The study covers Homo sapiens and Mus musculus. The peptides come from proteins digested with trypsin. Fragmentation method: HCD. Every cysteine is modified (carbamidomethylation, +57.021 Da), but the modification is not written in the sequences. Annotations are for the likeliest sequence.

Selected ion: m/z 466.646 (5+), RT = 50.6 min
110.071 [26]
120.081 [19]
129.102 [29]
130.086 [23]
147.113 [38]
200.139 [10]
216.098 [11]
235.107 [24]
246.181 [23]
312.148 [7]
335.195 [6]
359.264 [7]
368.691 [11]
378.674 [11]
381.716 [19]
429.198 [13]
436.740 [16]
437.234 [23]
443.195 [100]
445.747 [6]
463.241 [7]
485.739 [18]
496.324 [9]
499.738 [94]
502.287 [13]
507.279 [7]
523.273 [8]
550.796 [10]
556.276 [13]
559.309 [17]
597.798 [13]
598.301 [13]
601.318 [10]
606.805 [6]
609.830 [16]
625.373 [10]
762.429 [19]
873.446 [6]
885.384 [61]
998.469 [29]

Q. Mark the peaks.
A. 147.113 y1, 246.181 y2, 359.264 y3, 496.324 y4, 762.429 y6, 381.716 y6²⁺, 445.747 y7²⁺, 502.287 y8²⁺, 335.195 y8³⁺, 559.309 y9²⁺, 609.830 y10²⁺, 378.674 b6²⁺, 885.384 b7, 443.195 b7²⁺, 998.469 b8, 499.738 b8²⁺, 556.276 b9²⁺, 606.805 b10²⁺, 129.102 y1-H2O, 130.086 y1-NH3, 436.740 y7-H2O²⁺, 437.234 y7-NH3²⁺, 550.796 y9-NH3²⁺, 601.318 y10-NH3²⁺, 597.798 b10-H2O²⁺, 235.107 a2, 463.241 precursor-NH3⁵⁺, 216.098 int. TN, 110.071 imm. H, 120.081 imm. F, 598.301 b10-H2O²⁺ 13C

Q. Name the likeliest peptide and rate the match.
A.
#1 DFHREAELLTNLQHEHIVK, probability 0.99

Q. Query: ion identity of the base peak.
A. m/z 443.195, ion b7²⁺, the first 7 residues (DFHREAE), charge 2+.

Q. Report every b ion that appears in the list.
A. b6, b7, b8, b9 and b10.